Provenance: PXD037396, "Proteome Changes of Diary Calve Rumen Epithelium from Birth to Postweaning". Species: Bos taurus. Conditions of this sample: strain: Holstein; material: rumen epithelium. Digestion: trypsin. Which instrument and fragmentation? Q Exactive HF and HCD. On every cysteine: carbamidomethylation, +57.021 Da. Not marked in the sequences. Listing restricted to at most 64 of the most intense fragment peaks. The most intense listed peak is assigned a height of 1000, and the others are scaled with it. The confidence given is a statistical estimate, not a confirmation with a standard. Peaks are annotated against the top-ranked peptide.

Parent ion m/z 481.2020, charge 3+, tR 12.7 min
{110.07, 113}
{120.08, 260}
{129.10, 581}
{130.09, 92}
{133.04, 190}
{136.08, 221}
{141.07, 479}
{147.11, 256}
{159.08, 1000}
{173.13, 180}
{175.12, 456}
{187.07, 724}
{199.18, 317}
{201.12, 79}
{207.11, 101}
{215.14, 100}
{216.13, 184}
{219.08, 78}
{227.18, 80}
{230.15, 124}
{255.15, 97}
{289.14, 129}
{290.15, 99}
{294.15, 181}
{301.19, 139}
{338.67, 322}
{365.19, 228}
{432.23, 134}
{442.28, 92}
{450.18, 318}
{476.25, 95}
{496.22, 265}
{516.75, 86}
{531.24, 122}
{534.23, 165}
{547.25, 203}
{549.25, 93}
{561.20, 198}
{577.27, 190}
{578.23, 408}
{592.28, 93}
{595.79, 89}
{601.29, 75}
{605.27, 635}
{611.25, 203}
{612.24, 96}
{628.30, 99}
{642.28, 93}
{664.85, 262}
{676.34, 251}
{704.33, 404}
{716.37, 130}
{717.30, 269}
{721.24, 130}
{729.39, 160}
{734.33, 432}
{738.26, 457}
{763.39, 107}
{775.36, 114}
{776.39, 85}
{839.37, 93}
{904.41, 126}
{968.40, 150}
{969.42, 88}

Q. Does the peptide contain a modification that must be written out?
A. No modification to report.

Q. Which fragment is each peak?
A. 175.12 -> y1 +R, 290.15 -> y2 +D, 450.18 -> y3 +C, 578.23 -> y4 +Q, 738.26 -> y5 +C, 534.23 -> b4, 605.27 -> b5 +A, 704.33 -> b6 +V, 721.24 -> y5-NH3, 577.27 -> a5, 676.34 -> a6, 120.08 -> imm F, 133.04 -> imm C(cam)

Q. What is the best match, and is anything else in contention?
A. {"FDRDAVCQCDR": "confident"}

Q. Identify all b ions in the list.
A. b4, b5 and b6.